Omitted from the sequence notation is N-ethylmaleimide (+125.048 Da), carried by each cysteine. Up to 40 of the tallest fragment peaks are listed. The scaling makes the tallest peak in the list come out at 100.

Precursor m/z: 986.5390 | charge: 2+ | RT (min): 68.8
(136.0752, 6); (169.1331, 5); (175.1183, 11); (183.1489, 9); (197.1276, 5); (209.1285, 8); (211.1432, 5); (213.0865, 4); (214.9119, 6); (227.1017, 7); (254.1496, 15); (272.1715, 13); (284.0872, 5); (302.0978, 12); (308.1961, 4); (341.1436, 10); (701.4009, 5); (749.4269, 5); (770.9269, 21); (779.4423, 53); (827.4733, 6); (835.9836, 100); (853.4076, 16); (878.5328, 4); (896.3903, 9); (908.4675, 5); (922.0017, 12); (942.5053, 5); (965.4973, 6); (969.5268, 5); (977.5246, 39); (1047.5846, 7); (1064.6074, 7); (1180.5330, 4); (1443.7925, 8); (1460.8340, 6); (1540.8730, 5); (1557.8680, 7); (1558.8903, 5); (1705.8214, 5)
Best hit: EGDLPPLWWHIVTRPR
Estimated confidence: 0.90
Modified residues: none; Formula: C93H138N26O22; Calculated mass: 1971.0479 Da; Intensity explained: 70%; Protein's organism: Rattus norvegicus; Residues the ladder does not order: G2-D3, P6-W8, H10-R14
Peak labels: {"y1": 175.1183, "int LP-CO": 183.1489, "int LP": 211.1432, "y2": 272.1715, "b3-H2O": 284.0872, "b3": 302.0978, "int LPP": 308.1961, "y12-NH3++": 770.9269, "y12++": 779.4423, "y13-NH3++": 827.4733, "y13++": 835.9836, "y7": 878.5328, "y15++": 922.0017, "prec-H2O++": 977.5246, "y8-NH3": 1047.5846, "y8": 1064.6074, "y11-NH3": 1443.7925, "y11": 1460.8340, "y12": 1557.8680}

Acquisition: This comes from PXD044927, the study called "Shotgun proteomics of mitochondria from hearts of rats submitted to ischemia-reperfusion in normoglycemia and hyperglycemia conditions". Origin (species): Rattus norvegicus. Cleavage enzyme: trypsin. The data come from Q Exactive HF.